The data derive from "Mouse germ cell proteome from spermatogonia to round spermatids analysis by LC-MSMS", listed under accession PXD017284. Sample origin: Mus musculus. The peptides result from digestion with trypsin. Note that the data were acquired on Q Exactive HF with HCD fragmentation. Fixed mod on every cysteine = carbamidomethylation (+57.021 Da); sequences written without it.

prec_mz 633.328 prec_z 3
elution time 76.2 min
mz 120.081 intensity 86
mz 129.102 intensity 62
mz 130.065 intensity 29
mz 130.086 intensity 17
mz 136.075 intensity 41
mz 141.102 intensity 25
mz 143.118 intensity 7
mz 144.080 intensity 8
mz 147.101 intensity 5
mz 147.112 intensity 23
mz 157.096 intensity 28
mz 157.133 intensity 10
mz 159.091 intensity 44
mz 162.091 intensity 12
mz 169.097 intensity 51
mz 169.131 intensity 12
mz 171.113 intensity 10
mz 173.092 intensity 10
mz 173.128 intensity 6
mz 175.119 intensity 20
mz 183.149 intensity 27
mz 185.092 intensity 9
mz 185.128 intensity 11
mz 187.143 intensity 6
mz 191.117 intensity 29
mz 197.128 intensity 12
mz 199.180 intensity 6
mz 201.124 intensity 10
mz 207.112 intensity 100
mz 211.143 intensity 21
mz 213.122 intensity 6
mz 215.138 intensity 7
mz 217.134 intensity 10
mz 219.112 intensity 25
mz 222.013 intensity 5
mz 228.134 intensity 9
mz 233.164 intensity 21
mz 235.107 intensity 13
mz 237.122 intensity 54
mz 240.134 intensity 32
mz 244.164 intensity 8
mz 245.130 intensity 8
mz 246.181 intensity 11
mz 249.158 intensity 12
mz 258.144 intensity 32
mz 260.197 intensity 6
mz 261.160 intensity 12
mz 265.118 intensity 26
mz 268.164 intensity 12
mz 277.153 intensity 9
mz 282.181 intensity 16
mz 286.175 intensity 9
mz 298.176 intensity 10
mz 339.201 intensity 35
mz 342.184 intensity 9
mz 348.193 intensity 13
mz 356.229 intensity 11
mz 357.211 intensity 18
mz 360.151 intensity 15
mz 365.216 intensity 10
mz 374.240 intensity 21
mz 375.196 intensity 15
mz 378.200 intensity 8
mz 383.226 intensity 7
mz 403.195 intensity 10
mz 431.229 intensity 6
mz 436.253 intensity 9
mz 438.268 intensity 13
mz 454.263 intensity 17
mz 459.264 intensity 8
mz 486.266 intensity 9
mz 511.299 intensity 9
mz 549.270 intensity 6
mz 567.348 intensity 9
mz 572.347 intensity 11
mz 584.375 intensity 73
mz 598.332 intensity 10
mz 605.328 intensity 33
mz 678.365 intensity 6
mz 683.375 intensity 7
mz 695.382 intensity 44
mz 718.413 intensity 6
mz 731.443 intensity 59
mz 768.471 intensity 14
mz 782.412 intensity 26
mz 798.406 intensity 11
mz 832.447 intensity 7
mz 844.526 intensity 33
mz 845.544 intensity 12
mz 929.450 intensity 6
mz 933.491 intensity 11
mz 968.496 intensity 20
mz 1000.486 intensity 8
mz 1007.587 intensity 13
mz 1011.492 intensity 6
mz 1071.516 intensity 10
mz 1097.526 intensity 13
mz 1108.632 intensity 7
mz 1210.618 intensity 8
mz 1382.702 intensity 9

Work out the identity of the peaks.
147.112 y1 +K | 260.197 y2 +L | 374.240 y3 +N | 511.299 y4 +H | 598.332 y5 +S | 695.382 y6 +P | 348.193 y6²⁺ | 782.412 y7 +S | 968.496 y8 +W | 1097.526 y9 +E | 549.270 y9²⁺ | 1210.618 y10 +L | 1382.702 y12 +TA | 832.447 y15²⁺ +PAI | 235.107 b2 +SF | 403.195 b4 +PA | 129.102 y1-H2O | 130.086 y1-NH3 | 356.229 y3-H2O | 357.211 y3-NH3 | 207.112 a2 | 268.164 int AIT-H2O | 282.181 int PAI | 286.175 int AIT | 383.226 int PAIT | 454.263 int PAITA | 567.348 int PAITAL | 120.081 immonium F | 159.091 immonium W

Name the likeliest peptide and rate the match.
SFPAITALEWSPSHNLK - very high, 99%
Probably mixed in: GVTYLFPIQVK [z=2] - 157.096 b2 | 246.181 y2 | 258.144 b3 | 584.375 y5 | 731.443 y6 | 844.526 y7 | 1007.587 y8 | 1108.632 y9